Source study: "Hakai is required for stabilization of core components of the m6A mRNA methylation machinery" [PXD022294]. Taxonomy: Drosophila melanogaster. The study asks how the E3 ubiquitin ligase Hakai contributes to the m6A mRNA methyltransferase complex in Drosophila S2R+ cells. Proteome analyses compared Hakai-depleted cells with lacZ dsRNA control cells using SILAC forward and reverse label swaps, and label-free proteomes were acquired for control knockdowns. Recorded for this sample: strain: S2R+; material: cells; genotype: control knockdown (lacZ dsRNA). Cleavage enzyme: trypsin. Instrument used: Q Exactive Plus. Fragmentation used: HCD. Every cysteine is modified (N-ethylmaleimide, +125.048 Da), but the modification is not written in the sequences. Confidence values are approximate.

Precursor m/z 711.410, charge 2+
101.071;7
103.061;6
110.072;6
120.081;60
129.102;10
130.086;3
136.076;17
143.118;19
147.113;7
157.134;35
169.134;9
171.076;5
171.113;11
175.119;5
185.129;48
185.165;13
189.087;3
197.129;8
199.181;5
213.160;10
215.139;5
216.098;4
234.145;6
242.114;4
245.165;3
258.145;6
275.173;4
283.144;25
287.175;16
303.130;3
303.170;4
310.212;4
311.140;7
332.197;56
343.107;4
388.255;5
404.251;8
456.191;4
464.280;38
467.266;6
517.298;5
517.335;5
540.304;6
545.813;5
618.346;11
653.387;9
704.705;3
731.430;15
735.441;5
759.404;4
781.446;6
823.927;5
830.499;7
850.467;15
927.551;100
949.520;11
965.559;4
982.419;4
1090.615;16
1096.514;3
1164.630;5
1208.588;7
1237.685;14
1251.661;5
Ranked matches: {"AIFYPVLTELQK": "90%"}
Formula: C69H108N14O18; Intensity explained: 73%; Cleavages seen: 10 of 11; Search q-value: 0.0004; Precursor neutral mass: 1420.805 Da; Order not fixed by the main ion series: A1-I2
Marked peaks: 927.551: y8, 120.081: imm F, 332.197: b3, 185.129: b2, 464.280: y8²⁺, 157.134: a2, 283.144: internal FY-CO, 136.076: imm Y, 1090.615: y9, 731.430: y6, 1237.685: y10, 185.165: internal VL-CO, 618.346: y5, 213.160: internal VL, 129.102: y1-H2O, 169.134: internal PV-CO, 653.387: internal PVLTEL, 197.129: internal PV, 147.113: y1, 101.071: imm Q, 830.499: y7, 311.140: internal FY, 540.304: internal PVLTE, 258.145: y2-NH3, 388.255: y3, 545.813: y9²⁺, 517.298: y4, 215.139: internal LT, 310.212: internal PVL, 275.173: y2, 130.086: y1-NH3